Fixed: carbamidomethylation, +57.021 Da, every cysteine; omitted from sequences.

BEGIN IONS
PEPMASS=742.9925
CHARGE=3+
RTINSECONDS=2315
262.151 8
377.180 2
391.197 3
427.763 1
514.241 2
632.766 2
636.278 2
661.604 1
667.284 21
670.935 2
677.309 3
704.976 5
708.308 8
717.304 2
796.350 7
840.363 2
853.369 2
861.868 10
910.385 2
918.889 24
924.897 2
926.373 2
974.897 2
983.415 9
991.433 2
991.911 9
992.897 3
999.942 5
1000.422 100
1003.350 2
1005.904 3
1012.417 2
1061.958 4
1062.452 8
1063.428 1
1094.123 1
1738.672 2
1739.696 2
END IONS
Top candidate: NIYNMNNVHDTAYYHN[Deamidated]SR 99%
Monoisotopic mass: 2225.9549 Da
Error: +0.4 ppm
Explained intensity: 79%
Bonds covered: 11 of 17
Organism: Plasmodium falciparum
Measured neutral mass: 2225.956 Da
Order not fixed by the main ion series: N6-V8, H9-A12, S17-R18
Fragment matches: 262.151 -> y2, 377.180 -> y3, 391.197 -> b3, 514.241 -> y4, 632.766 -> y10²⁺, 636.278 -> b5, 667.284 -> y16³⁺, 677.309 -> y5, 704.976 -> y17³⁺, 796.350 -> y13²⁺, 840.363 -> y6, 861.868 -> y14²⁺, 910.385 -> y15-NH3²⁺, 918.889 -> y15²⁺, 974.897 -> b16-NH3²⁺, 983.415 -> b16²⁺, 991.911 -> y16-NH3²⁺, 1000.422 -> y16²⁺

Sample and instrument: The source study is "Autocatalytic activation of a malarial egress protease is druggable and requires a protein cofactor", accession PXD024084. Source organism: Plasmodium falciparum 3D7. The sample: material: schizonts (in human erythrocytes); extract: anti-HA immunoprecipitate, SDS-PAGE gel band; fraction: gel band J. The enzyme used for digestion was trypsin. Acquisition: CID on Orbitrap Fusion Lumos.